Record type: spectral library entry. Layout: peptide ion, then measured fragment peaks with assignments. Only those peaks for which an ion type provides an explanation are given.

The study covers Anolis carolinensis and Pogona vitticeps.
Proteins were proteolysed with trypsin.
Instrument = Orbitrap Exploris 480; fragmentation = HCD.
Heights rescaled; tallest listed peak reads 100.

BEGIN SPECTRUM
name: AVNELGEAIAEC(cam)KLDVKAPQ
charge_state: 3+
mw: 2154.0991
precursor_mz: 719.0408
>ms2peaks
[143.1184, 62] (a2)
[147.0773, 11] (y1)
[171.1130, 27] (b2)
[226.1179, 15] (y2-H2O)
[244.1304, 100] (y2)
[258.1099, 11] (int. GEA)
[285.1569, 18] (b3)
[315.1683, 23] (y3)
[357.1779, 10] (int. NEL)
[371.1946, 6] (int. LGEA)
[386.2051, 5] (a4)
[397.1734, 6] (b4-NH3)
[414.2011, 11] (b4)
[443.2581, 9] (y4)
[542.3294, 6] (y5)
[629.8313, 7] (y11^2)
[684.3483, 6] (b13-H2O^2)
[721.8816, 6] (y13^2)
[814.9215, 16] (y15^2)
[984.4724, 6] (y18-NH3^2)
[1187.5986, 10] (y10)
[1258.6427, 8] (y11)
END SPECTRUM
Chance of being right: 0.99

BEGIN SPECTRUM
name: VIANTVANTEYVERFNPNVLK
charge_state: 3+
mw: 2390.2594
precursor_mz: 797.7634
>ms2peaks
[120.0814, 17] (immonium F)
[129.1027, 74] (y1-H2O)
[130.0868, 10] (y1-NH3)
[136.0759, 12] (immonium Y)
[147.1133, 17] (y1)
[185.1655, 100] (a2)
[213.1608, 60] (b2)
[260.1978, 12] (y2)
[269.1252, 13] (int. ANT-H2O)
[284.1949, 8] (b3)
[287.1364, 15] (int. ANT)
[311.1714, 12] (int. PNV)
[570.3588, 20] (y5)
[804.9208, 9] (y13^2)
[853.4183, 10] (y14-NH3^2)
[861.9435, 17] (y14^2)
[897.4677, 68] (y15^2)
[902.4630, 12] (b16-H2O^2)
[947.0102, 31] (y16^2)
[951.4687, 9] (b17-NH3^2)
[997.5289, 12] (y17^2)
[1046.0297, 10] (y18-NH3^2)
[1054.5442, 23] (y18^2)
[1081.5461, 25] (y19-NH3^2)
[1090.0677, 46] (y19^2)
[1722.8917, 10] (y14)
END SPECTRUM
Chance of being right: 0.99

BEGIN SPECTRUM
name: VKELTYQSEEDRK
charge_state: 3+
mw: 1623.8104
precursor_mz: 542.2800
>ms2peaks
[129.1028, 100] (y1-H2O)
[129.1153, 4] (immonium R)
[136.0761, 33] (immonium Y)
[147.1137, 2] (y1)
[152.1117, 4] (y2^2)
[187.1449, 2] (int. LT-CO)
[197.1291, 3] (int. LT-H2O)
[211.1466, 2] (b2-NH3)
[215.1397, 14] (int. LT)
[228.1719, 9] (b2)
[243.1353, 7] (int. EL)
[292.1307, 5] (int. YQ)
[303.2150, 10] (y2)
[329.6642, 3] (y5-H2O^2)
[339.2024, 2] (b3-H2O)
[357.2145, 4] (b3)
[382.1824, 5] (y6^2)
[418.2419, 6] (y3)
[437.2060, 5] (y7-H2O^2)
[437.7023, 7] (y7-NH3^2)
[509.2569, 5] (y12^3)
[527.7474, 7] (y8^2)
[547.2867, 15] (y4)
[553.3336, 3] (b5-H2O)
[569.7556, 4] (y9-NH3^2)
[571.3464, 5] (b5)
[578.2650, 10] (y9^2)
[634.8130, 12] (y10^2)
[676.3275, 20] (y5)
[690.3322, 7] (y11-H2O^2)
[690.8260, 8] (y11-NH3^2)
[699.3323, 24] (y11^2)
[734.4086, 5] (b6)
[745.3530, 4] (y6-H2O)
[746.3345, 3] (y6-NH3)
[754.8681, 3] (y12-NH3^2)
[755.3691, 3] (y12-NH3^2 iso1)
[763.3635, 82] (y6)
[873.4127, 5] (y7-H2O)
[874.3956, 14] (y7-NH3)
[891.4199, 21] (y7)
[1054.4807, 12] (y8)
[1155.5342, 10] (y9)
END SPECTRUM
Chance of being right: 0.99

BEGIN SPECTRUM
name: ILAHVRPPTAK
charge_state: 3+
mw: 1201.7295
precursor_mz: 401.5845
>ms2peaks
[110.0717, 28] (immonium H)
[129.1029, 28] (y1-H2O)
[130.0863, 18] (y1-NH3)
[147.1133, 32] (y1)
[181.1095, 10] (int. AH-CO)
[199.1813, 59] (a2)
[209.1042, 33] (int. AH)
[209.1399, 5] (int. HV-CO)
[218.1501, 14] (y2)
[227.1759, 15] (b2)
[237.1352, 3] (int. HV)
[302.5158, 5] (y8^3)
[308.1747, 6] (int. AHV)
[322.1866, 17] (int. LAH)
[326.1939, 9] (y9^3)
[384.7411, 4] (y7^2)
[444.2647, 6] (y8-H2O^2)
[444.7621, 7] (y8-NH3^2)
[453.2710, 77] (y8^2)
[464.2743, 8] (int. AHVR)
[479.7849, 7] (y9-H2O^2)
[480.2794, 8] (y9-NH3^2)
[488.7891, 100] (y9^2)
[513.3037, 20] (y5)
[545.3321, 57] (y10^2)
[652.3812, 5] (y6-NH3)
[669.4064, 26] (y6)
[768.4749, 55] (y7)
[905.5316, 10] (y8)
END SPECTRUM
Chance of being right: 0.99

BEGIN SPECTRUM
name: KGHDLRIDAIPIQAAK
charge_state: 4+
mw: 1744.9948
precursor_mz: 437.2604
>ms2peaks
[110.0718, 4] (immonium H)
[129.1026, 24] (y1-H2O)
[130.0870, 9] (y1-NH3)
[147.1135, 12] (y1)
[183.1501, 18] (int. IP-CO)
[200.1034, 8] (int. QA)
[211.1444, 7] (int. IP)
[218.1506, 10] (y2)
[271.1419, 5] (int. QAA)
[289.1870, 15] (y3)
[312.5080, 5] (b8^3)
[314.1965, 37] (y6^2)
[323.1798, 4] (b3)
[339.2039, 14] (int. PIQ)
[354.2024, 4] (b6^2)
[399.2386, 10] (y11^3)
[400.2200, 21] (y4-NH3)
[410.2412, 11] (int. PIQA)
[417.2451, 27] (y4)
[459.2594, 5] (b8-H2O^2)
[459.7467, 15] (b8-NH3^2)
[468.2590, 95] (b8^2)
[495.2625, 15] (b9-NH3^2)
[498.3039, 6] (int. DLRI)
[503.7765, 100] (b9^2)
[530.3333, 17] (y5)
[560.3187, 76] (b10^2)
[608.8423, 5] (b11^2)
[610.3521, 3] (y6-NH3)
[627.3863, 47] (y6)
[935.5162, 7] (b8)
[1006.5488, 12] (b9)
END SPECTRUM
Chance of being right: 0.99

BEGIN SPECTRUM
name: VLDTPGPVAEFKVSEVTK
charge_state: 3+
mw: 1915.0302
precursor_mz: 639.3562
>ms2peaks
[120.0815, 8] (immonium F)
[129.1027, 100] (y1-H2O)
[130.0874, 12] (y1-NH3)
[147.1135, 17] (y1)
[185.1655, 52] (a2)
[213.1603, 21] (b2)
[662.3710, 4] (y6)
[667.3749, 9] (y12^2)
[695.8790, 10] (y13^2)
[744.4102, 36] (y14^2)
[794.9369, 5] (y15^2)
[825.9340, 4] (b16-H2O^2)
[826.4262, 8] (b16-NH3^2)
[843.4464, 4] (y16-H2O^2)
[1066.5746, 4] (y9)
[1137.6193, 8] (y10)
END SPECTRUM
Chance of being right: 0.99